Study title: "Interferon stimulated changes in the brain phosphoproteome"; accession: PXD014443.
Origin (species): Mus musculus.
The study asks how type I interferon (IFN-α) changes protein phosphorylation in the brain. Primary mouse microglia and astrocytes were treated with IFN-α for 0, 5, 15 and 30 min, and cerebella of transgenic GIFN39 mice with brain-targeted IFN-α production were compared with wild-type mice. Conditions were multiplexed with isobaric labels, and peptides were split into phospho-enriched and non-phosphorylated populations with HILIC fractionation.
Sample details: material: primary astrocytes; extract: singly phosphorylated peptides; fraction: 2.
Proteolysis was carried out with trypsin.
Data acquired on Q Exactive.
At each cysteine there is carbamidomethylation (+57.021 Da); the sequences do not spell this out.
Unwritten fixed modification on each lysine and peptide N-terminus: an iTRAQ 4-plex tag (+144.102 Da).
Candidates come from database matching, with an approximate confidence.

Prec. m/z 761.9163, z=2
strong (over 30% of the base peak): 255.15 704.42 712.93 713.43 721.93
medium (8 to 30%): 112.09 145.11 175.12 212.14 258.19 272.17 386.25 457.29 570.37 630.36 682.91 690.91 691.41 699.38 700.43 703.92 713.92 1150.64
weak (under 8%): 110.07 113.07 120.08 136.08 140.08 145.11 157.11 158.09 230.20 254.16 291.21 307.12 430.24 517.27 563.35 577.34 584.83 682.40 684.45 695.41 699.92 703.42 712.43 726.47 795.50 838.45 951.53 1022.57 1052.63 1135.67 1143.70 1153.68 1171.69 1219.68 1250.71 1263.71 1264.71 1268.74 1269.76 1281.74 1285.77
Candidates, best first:
1. LQALRS[Phospho]LSGTPR (0.98)
Modified residues: phosphorylation on S6 | Formula: C59[13C]3H112N20[15N]O21P | Share of listed intensity explained: 58% | Species: Mus musculus | Neutral mass: 1521.818 Da | Order not shown by the fragments: G9-T10
What each peak is:
- 112.09: imm(R-NH3)
- 145.11: cleaved tag
- 157.11: y_1-H2O
- 158.09: y_1-NH3
- 175.12: y_1
- 230.20: a_1
- 254.16: y_2-H2O
- 255.15: y_2-NH3
- 258.19: b_1
- 272.17: y_2
- 386.25: b_2
- 430.24: y_4
- 457.29: b_3
- 517.27: y_5
- 570.37: b_4
- 577.34: b_10-H3PO4^2
- 630.36: y_6
- 699.38: y_7-H3PO4
- 712.93: precursor-H3PO4^2
- 713.43: precursor-H3PO4^2 iso1
- 726.47: b_5
- 795.50: b_6-H3PO4
- 1052.63: b_9-H3PO4
- 1153.68: b_10-H3PO4